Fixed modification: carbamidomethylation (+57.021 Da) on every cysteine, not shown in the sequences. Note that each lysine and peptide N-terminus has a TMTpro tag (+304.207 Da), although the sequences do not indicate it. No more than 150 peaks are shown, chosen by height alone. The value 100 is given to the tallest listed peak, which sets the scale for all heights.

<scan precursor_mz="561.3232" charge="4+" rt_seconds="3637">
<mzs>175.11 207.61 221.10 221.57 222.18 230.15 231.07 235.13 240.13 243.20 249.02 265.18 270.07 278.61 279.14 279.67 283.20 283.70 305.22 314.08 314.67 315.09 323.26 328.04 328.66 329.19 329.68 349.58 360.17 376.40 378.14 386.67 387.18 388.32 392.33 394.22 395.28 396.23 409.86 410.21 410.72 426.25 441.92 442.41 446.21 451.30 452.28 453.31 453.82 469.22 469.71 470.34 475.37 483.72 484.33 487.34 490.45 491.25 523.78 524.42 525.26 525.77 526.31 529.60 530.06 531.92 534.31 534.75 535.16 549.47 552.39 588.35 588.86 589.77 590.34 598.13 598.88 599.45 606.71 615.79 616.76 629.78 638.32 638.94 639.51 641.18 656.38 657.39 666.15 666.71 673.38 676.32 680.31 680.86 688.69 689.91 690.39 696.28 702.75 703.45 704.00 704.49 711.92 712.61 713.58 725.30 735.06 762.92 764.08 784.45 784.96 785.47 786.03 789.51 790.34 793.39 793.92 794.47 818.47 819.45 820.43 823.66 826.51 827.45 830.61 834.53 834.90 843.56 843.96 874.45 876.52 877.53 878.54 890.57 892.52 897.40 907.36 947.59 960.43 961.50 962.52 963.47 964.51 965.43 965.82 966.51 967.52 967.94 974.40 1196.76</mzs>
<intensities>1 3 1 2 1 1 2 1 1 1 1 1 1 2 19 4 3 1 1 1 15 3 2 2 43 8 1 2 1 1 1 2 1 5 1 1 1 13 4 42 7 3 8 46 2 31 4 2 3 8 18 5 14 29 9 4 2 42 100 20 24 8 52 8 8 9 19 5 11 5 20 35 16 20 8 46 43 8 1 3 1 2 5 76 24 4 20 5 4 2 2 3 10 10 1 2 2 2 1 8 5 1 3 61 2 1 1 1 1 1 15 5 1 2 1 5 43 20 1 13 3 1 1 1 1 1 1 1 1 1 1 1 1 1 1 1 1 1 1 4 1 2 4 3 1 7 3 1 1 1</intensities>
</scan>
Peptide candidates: {"HDVYFTEYKK": "very high"}
Share of listed intensity explained: 58%
From protein: Amine oxidase (KY5_6313, A0A291QHY4)
Location: 343-352
Taxon: Streptomyces formicae
Precursor neutral mass: 2241.264 Da
Marked peaks: 279.14 [b2++], 328.66 [b3++], 410.21 [b4++], 442.41 [b1 or y2++], 451.30 [y1], 452.28 [y1 13C], 483.72 [b5++], 523.78 [y3++ or y7-H2O+++], 525.26 [b6-H2O++], 534.31 [b6++], 588.35 [y4++], 589.77 [b7-H2O++], 598.13 [b9+++], 598.88 [b7++], 638.32 [b3-H2O], 638.94 [y5++], 656.38 [b3], 657.39 [b3 13C], 680.31 [b8++], 712.61 [y6++], 784.96 [y7-H2O++], 793.92 [y7++], 819.45 [b4], 820.43 [b4 13C], 966.51 [b5], 967.52 [b5 13C]

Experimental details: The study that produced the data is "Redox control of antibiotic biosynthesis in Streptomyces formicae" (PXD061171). In terms of species, the sample is from Streptomyces formicae. Experimental condition: material: whole-cell biomass; medium: SFM agar; time: 5 days growth. Digest: trypsin. MS/MS on Orbitrap Eclipse, fragmentation by CID. The fragment scans are low resolution (about ±0.5 m/z).